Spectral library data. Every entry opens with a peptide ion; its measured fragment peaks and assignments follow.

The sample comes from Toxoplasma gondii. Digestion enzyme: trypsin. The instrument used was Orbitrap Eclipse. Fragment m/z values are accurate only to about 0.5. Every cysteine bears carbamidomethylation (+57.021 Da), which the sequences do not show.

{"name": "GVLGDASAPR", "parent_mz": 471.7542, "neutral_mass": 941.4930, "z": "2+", "peakList": [[787.5,15,"y8 13C"],[786.5,44,"y8"],[773.5,8],[755.4,24],[716.4,5],[674.5,37,"y7 13C"],[673.5,98,"y7"],[656.4,44,"y7-NH3"],[631.5,6],[630.3,7],[619.1,9],[617.4,10,"y6 13C"],[616.4,34,"y6"],[602.4,8],[563.2,6],[547.1,5],[529.5,6],[505.3,8],[502.2,12,"y5 13C"],[501.4,47,"y5"],[462.7,7],[444.4,6],[439.3,5],[438.3,6],[434.7,5],[430.3,32,"y4"],[426.1,5],[420.0,5],[416.2,6],[398.5,5],[393.9,7,"y8^2"],[390.3,8],[359.3,7],[352.7,7],[343.3,8,"y3"],[335.7,5],[331.3,8],[327.2,6,"b4"],[324.2,5],[286.2,16],[272.2,13,"y2"],[270.3,7,"b3"],[255.2,17,"y2-NH3"],[228.1,6],[227.1,6],[225.2,8],[214.1,7],[199.1,6],[175.2,9,"y1"],[171.2,25],[158.1,5],[157.1,20,"b2"],[147.1,7],[143.1,25],[136.1,19],[130.1,12],[129.1,51,"a2"],[120.0,27],[115.0,5],[110.1,12],[102.0,5],[87.1,10],[86.1,100,"Imm-L/I"],[84.0,9]]}
ID confidence: confident

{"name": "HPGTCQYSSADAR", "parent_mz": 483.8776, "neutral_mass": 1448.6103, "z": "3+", "peakList": [[792.6,12],[770.4,12],[769.5,29],[759.4,16],[737.5,21],[682.2,18,"b6 13C"],[681.3,38,"b6"],[663.4,19,"b6-H2O"],[662.2,11],[653.4,12],[630.4,10],[607.3,26,"y6 13C"],[606.3,92,"y6"],[597.6,12],[588.3,18],[571.3,15],[570.3,35],[553.4,25],[552.3,14],[545.3,11,"b10^2"],[544.3,10],[526.5,12],[520.2,12,"y5 13C"],[519.3,53,"y5"],[512.4,14],[479.3,16],[475.3,33],[462.3,13],[453.8,17],[452.5,11],[448.8,18],[435.3,11],[433.2,17],[432.1,33,"y4"],[419.0,18],[411.3,11],[410.4,18],[398.1,10],[393.3,10,"b4"],[379.2,11],[375.2,14,"b4-H2O"],[361.2,18,"y3"],[341.2,10,"b6^2"],[292.1,10,"b3"],[285.3,16],[274.2,10,"b3-H2O"],[247.1,14],[246.1,91,"y2"],[235.2,23,"b2"],[230.2,11],[223.0,11],[209.1,14],[200.3,13],[199.2,12],[183.2,11],[175.2,32,"y1"],[158.1,11,"y1-NH3"],[147.1,12],[136.0,100,"Imm-Y"],[133.0,13],[129.1,23],[115.9,13],[110.0,38,"Imm-H"],[101.0,12]]}
ID confidence: confident